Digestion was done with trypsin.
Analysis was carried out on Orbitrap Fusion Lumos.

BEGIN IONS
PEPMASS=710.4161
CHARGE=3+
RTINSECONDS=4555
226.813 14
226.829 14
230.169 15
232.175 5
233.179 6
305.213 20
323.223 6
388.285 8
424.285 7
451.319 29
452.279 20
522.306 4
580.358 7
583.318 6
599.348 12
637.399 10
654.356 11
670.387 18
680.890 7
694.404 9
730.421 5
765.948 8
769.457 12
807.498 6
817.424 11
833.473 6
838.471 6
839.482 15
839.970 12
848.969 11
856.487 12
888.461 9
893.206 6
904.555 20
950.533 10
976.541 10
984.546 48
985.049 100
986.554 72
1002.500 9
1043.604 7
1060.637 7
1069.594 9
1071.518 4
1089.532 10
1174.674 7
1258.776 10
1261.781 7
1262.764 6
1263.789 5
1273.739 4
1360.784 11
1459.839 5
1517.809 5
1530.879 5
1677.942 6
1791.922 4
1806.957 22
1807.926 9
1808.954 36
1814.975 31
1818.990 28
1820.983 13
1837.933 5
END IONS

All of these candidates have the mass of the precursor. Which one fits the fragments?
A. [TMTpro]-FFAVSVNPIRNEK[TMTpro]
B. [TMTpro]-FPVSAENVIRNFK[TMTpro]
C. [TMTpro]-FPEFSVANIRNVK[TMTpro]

Answer: A

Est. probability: 99%
Matched peaks:
305.213: tag ion
424.285: a1
451.319: y1
452.279: b1
522.306: y6-NH3^2+
580.358: y2
599.348: b2
670.387: b3
680.890: y9^2+
694.404: y3
730.421: y10^2+
765.948: y11^2+
769.457: b4
833.473: y4-NH3
838.471: b5-H2O
839.482: y12^2+
839.970: b12^2+
856.487: b5
1043.604: y6-NH3
1060.637: y6
1069.594: b7
1174.674: y7
1273.739: y8
1360.784: y9
1459.839: y10
1530.879: y11
1677.942: y12
Probably co-isolated: [TMTpro]-MFAYANSHPGLWK[TMTpro] (3+, m/z 710.72): b2 583.318, y2 637.399, b3 654.356, y4 807.498, b4 817.424, b5 888.461, y5 904.555, b6 1002.500, b7 1089.532